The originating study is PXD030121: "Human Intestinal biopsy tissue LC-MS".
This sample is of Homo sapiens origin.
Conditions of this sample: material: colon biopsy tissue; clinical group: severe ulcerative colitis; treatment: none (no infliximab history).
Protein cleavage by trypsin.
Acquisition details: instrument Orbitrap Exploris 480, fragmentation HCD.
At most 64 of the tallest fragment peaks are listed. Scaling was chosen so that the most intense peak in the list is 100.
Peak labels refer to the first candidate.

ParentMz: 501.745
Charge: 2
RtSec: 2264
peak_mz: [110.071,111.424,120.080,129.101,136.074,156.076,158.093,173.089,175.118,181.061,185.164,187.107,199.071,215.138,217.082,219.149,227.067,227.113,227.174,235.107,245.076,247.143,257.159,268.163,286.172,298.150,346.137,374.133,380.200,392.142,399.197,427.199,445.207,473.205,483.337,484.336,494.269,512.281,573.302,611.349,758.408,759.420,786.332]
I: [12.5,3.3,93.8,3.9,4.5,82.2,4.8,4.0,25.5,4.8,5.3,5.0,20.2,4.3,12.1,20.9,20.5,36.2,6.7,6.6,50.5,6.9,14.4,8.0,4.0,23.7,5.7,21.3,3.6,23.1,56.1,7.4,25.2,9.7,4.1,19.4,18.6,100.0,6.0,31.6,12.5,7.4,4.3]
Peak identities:
y1 +H	156.076
y2 +A	227.113
y3 +A	298.150
y4 +T	399.197
y5 +L	512.281
y6 +V	611.349
b2 +ED	245.076
b3 +F	392.142
y5-H2O	494.269
b2-H2O	227.067
b3-H2O	374.133
b4-H2O	473.205
a2	217.082
int(LT)	215.138
int(FV-CO)	219.149
int(FV)	247.143
H immonium	110.071
F immonium	120.080
Possible identities:
1. EDFVLTAAH (prob. 0.99)
Modifications: none | Monoisotopic mass: 1001.4818 Da | Matched intensity: 74% | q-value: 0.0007 | Source protein: Cathepsin G (CTSG, P08311) | Organism: Homo sapiens | Neutral mass: 1001.475 Da | Termini: one end was not made by the enzyme